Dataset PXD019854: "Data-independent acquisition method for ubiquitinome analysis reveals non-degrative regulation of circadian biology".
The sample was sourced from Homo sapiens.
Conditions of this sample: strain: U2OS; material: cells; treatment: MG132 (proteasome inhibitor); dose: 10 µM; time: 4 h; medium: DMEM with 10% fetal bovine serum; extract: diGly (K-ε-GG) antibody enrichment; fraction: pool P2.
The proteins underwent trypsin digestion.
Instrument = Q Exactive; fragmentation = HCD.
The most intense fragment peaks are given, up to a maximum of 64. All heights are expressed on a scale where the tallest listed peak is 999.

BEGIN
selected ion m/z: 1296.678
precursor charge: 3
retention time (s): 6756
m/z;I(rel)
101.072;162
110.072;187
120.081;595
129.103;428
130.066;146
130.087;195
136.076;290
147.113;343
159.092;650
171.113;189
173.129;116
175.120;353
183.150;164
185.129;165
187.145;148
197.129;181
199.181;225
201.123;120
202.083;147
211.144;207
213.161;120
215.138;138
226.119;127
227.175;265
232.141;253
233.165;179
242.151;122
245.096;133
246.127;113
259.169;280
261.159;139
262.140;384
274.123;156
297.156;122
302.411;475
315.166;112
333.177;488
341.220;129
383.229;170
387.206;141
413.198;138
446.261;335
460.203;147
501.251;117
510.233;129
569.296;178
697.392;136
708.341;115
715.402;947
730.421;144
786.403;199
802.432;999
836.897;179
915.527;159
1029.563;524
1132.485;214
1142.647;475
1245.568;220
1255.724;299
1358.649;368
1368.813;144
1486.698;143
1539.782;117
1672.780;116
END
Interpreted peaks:
y1 147.113
y2 262.140
y3 333.177
y4 446.261
y7 715.402
y8 802.432
y10 1029.563
y11 1142.647
y12 1255.724
y13 1368.813
b10 1132.485
b11 1245.568
b12 1358.649
b13++ 708.341
b14 1486.698
b15 1672.780
b15++ 836.897
y1-H2O 129.103
y1-NH3 130.087
y3-H2O 315.166
y7-H2O 697.392
a2 101.072
internal LG 171.113
internal SL-CO 173.129
internal AL 185.129
internal LL-CO 199.181
internal SL 201.123
internal NS 202.083
internal LL 227.175
internal LF-CO 233.165
internal QL 242.151
internal C(+57.02)L-CO 246.127
internal LF 261.159
internal C(+57.02)L 274.123
internal LLN 341.220
internal PTAL 383.229
internal C(+57.02)LL 387.206
internal WC(+57.02)L 460.203
internal C(+57.02)LLN 501.251
internal PTALAD 569.296
imm H 110.072
imm F 120.081
imm Y 136.076
imm W 159.092
Match: AGGEHYQNFQLLGAWC(+57.02)LLNSLFLILNLSPTALADK (prob. 99%)
Modified residues: carbamidomethylation on C16 | Formula: C179H275N45O50S | Explained intensity: 76% | Backbone bonds with an ion: 16 of 34 | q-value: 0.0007 | From protein: E3 ubiquitin-protein ligase UBR4 (UBR4, Q5T4S7) | Observed mass: 3887.012 Da